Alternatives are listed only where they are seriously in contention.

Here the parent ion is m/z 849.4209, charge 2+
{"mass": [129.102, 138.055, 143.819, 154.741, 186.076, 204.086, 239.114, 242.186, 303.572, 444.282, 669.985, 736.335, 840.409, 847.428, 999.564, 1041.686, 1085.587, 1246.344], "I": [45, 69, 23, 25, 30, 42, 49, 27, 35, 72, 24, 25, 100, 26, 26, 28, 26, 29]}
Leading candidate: HTASSESPQESLPSLK
Certainty: tentative
Fragment assignments: 129.102 (y1-H2O) | 239.114 (b2) | 242.186 (y2-H2O) | 444.282 (y4) | 840.409 (p-H2O 2+) | 1085.587 (y10)

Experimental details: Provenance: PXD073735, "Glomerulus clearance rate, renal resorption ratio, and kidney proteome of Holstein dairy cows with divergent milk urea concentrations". Species sampled: Bos taurus. Digest: trypsin. Which instrument? Q Exactive HF.